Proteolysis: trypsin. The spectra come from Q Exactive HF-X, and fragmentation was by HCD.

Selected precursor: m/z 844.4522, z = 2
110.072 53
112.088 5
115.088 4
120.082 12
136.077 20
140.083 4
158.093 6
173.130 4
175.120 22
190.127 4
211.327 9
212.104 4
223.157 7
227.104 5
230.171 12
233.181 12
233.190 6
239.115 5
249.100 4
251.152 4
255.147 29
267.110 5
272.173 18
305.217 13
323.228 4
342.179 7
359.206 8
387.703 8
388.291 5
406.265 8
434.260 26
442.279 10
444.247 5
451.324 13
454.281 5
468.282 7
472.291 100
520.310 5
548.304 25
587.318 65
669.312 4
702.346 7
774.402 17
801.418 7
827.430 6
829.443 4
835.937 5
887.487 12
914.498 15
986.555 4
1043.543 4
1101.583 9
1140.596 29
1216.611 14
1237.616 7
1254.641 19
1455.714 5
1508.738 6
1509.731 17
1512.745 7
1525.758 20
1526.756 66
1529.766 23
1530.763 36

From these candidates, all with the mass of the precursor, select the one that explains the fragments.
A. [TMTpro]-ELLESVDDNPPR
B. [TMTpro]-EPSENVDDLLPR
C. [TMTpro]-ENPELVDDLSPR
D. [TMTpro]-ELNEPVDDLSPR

(C)
b and y ions matched: 4 for A, 4 for B, 18 for C and 13 for D.

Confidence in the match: 99%
Peak labels: 472.291 = y4, 587.318 = y5, 255.147 = y2-NH3, 1140.596 = y10, 434.260 = b1, 548.304 = b2, 175.120 = y1, 1254.641 = y11, 272.173 = y2, 774.402 = b4, 914.498 = y8, 1216.611 = b8, 305.217 = intact tag, 887.487 = b5, 1101.583 = b7, 359.206 = y3, 406.265 = a1, 1237.616 = y11-NH3, 801.418 = y7, 702.346 = y6, 342.179 = y3-NH3, 158.093 = y1-NH3, 112.088 = imm(R-NH3), 835.937 = prec-NH3++, 520.310 = a2, 227.104 = PE internal, 454.281 = y4-H2O, 986.555 = b6, 669.312 = PELVDD internal, 212.104 = NP internal, 1043.543 = y9